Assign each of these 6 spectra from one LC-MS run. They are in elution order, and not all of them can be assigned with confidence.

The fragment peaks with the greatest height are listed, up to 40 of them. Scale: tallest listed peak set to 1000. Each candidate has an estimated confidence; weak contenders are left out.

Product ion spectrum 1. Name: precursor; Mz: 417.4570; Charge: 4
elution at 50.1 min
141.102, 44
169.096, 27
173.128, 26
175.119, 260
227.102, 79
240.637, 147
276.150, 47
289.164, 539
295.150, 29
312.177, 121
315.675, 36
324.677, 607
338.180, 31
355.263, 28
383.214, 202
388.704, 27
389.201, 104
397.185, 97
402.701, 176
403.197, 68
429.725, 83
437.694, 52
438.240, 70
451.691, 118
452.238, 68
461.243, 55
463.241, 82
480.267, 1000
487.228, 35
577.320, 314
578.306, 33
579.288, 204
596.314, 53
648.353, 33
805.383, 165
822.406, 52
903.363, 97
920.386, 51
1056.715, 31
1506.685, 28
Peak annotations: 175.12 -> y1 | 312.18 -> y2 | 383.21 -> y3 | 480.27 -> y4 | 240.64 -> y4²⁺ | 577.32 -> y5 | 289.16 -> y5²⁺ | 648.35 -> y6 | 920.39 -> b7 | 295.15 -> y2-NH3 | 463.24 -> y4-NH3 | 397.19 -> b3-NH3 | 596.31 -> b5-H3PO4 | 822.41 -> b7-H3PO4 | 903.36 -> b7-NH3 | 451.69 -> b7-H2O²⁺ | 461.24 -> b8-H3PO4²⁺ | 141.10 -> internal AP-CO | 169.10 -> internal AP | 227.10 -> internal PE
Putative peptide: QERLS(ph)PEVAPPAHR [confident]

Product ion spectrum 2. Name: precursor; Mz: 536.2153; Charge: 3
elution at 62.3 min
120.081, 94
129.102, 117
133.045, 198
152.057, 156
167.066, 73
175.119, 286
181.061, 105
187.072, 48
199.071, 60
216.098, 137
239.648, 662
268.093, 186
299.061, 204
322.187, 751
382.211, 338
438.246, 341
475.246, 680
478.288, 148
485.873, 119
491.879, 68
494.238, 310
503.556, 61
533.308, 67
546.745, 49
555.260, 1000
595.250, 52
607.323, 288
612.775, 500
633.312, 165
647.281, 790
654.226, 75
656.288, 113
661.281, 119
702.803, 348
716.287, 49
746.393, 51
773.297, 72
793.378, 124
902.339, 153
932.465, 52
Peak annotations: none
Putative peptide: no confident match

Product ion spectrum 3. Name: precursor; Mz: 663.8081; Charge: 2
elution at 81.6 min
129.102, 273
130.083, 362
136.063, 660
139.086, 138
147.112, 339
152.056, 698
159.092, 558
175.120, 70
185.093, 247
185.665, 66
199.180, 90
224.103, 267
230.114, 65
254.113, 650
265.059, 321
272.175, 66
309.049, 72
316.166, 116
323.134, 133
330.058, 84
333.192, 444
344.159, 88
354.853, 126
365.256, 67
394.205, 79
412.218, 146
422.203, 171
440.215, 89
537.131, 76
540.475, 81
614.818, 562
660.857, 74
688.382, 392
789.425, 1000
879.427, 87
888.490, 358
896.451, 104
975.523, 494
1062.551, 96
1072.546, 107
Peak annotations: 147.11 -> y1 | 333.19 -> y2 | 688.38 -> y6 | 789.43 -> y7 | 888.49 -> y8 | 975.52 -> y9 | 1062.55 -> y10 | 265.06 -> b2 | 129.10 -> y1-H2O | 316.17 -> y2-NH3 | 254.11 -> b3-H3PO4 | 440.22 -> b5-H3PO4 | 896.45 -> b10-H3PO4 | 614.82 -> precursor-H3PO4²⁺ | 185.09 -> internal PS | 344.16 -> internal TGNA | 159.09 -> immonium W
Putative peptide: S(ph)PSSVTGNALWK [confident]

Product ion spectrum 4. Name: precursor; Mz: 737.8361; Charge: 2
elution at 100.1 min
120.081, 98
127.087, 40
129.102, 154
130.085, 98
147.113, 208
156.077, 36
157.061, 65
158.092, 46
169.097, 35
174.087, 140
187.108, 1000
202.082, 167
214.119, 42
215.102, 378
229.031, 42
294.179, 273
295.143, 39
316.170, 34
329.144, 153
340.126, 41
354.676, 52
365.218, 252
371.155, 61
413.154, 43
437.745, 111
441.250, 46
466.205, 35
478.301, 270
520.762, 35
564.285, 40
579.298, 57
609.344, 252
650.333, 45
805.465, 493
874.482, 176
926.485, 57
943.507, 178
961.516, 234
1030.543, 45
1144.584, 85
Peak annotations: 147.11 -> y1 | 294.18 -> y2 | 365.22 -> y3 | 478.30 -> y4 | 609.34 -> y5 | 805.47 -> y7 | 215.10 -> b2 | 329.14 -> b3 | 129.10 -> y1-H2O | 130.09 -> y1-NH3 | 874.48 -> y8-H3PO4 | 437.75 -> y8-H3PO4²⁺ | 961.52 -> y9-H3PO4 | 187.11 -> a2 | 174.09 -> internal NS-CO | 202.08 -> internal NS | 214.12 -> internal VN | 316.17 -> internal MLA | 441.25 -> internal PVML | 120.08 -> immonium F
Putative peptide: DVNSSS(ph)PVMLAFK [confident]

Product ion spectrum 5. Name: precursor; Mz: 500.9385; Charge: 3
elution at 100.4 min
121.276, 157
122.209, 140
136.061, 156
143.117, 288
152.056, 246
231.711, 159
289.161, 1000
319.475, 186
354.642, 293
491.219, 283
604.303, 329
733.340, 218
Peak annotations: 289.16 -> y2 | 491.22 -> y4 | 604.30 -> y5 | 733.34 -> y6 | 143.12 -> a2
Putative peptide: GLITIAAQELSDNR [probable]

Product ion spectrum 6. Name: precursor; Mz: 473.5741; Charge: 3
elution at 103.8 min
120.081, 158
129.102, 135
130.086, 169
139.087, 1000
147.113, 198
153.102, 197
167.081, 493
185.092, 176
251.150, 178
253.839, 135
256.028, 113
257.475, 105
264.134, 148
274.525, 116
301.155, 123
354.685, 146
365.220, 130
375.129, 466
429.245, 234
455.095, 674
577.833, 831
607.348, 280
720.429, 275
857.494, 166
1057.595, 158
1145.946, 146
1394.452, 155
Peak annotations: 147.11 -> y1 | 365.22 -> y3 | 607.35 -> y5 | 720.43 -> y6 | 857.49 -> y7 | 429.25 -> y7²⁺ | 1057.60 -> y9 | 577.83 -> y10²⁺ | 129.10 -> y1-H2O | 130.09 -> y1-NH3 | 167.08 -> b2-H3PO4 | 264.13 -> b3-H3PO4 | 301.16 -> b6-H3PO4²⁺ | 185.09 -> internal PS | 251.15 -> internal LH | 120.08 -> immonium F
Putative peptide: S(ph)PPSLHLLEAFK [confident]

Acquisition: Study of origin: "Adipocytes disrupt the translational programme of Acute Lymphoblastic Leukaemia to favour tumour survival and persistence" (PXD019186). The sample comes from Homo sapiens. The digesting enzyme was trypsin. Measurements were performed with Q Exactive as the instrument.